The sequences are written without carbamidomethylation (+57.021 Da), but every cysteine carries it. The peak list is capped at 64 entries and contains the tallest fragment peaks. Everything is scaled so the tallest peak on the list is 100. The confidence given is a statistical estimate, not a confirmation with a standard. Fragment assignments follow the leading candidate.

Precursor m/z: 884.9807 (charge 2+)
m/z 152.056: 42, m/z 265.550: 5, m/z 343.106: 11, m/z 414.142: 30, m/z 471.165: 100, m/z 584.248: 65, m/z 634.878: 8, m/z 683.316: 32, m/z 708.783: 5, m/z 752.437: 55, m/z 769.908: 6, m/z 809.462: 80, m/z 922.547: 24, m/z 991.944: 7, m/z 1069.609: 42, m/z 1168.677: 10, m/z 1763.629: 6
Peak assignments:
ion	m/z
y(7)	752.44
y(8) +G	809.46
y(9) +I	922.55
y(10) +F	1069.61
y(11) +V	1168.68
b(3)-NH3	343.11
b(4)-NH3	414.14
b(5)-NH3	471.17
b(6)-NH3	584.25
b(7)-NH3	683.32
Candidate peptides:
1) CAQAGLVFIGPPAQAIR: 90%
Formula: C79H129N23O21S
Monoisotopic mass: 1767.9454 Da
Intensity explained: 85%
Bond coverage: 5 of 16
From protein: Methylcrotonoyl-CoA carboxylase subunit alpha, mitochondrial (mccc-1, O45430)
Protein's organism: Caenorhabditis elegans

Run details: Organism(s): Caenorhabditis elegans. Conditions of this sample: material: whole worm lysate, RNA bait pulldown; time: gravid adult; medium: NGM plates with E. coli HB101. The digestion used trypsin. Analysis was carried out on Q Exactive. The software merged each recognised isotope cluster into one peak at charge 1.